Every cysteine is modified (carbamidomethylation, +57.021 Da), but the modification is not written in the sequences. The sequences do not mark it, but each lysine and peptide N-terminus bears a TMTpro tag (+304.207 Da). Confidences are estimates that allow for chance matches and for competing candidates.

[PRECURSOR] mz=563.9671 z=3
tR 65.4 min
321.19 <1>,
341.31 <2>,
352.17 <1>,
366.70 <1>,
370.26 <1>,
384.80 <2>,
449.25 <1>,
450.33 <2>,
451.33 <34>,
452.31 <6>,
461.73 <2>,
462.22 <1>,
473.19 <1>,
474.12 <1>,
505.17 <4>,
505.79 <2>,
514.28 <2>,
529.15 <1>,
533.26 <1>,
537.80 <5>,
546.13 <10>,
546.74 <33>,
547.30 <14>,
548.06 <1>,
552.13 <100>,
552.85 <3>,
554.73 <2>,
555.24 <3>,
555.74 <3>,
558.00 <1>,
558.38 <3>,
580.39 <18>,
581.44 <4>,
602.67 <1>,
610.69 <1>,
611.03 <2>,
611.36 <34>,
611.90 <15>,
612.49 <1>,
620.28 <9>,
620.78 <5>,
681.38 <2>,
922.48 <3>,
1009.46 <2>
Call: VMEEESTEK [almost certain, 99%]
Formula: C59[13C]14H122N12[15N]4O26S | Monoisotopic mass: 1688.8788 Da | Matched intensity: 45% | From protein: La-related protein 7 (LARP7, Q4G0J3) | Location: 11-19 | Species: Homo sapiens
Annotation: 341.31 [y3^2], 384.80 [y4^2], 451.33 [y1], 452.31 [y1 isotope], 461.73 [b5^2], 546.74 [b7-H2O^2], 555.74 [b7^2], 580.39 [y2], 581.44 [y2 isotope], 611.36 [b8-H2O^2], 620.28 [b8^2], 922.48 [b5], 1009.46 [b6]

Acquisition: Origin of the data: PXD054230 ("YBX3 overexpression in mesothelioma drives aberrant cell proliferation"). The sample derives from Homo sapiens. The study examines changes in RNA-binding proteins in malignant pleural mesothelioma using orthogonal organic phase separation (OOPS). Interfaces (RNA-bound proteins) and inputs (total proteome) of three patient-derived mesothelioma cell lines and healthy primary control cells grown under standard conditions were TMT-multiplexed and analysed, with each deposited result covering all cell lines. Experimental condition: material: cultured cells; extract: OOPS interface (RNA-bound proteins); mixed conditions: mesothelioma patient-derived cell lines 7T, 8T, 13T and healthy primary control cells. Cleaved with trypsin. The instrument was Orbitrap Fusion Lumos, and the fragmentation method was CID. MS2 resolution: low (0.5 m/z tolerance).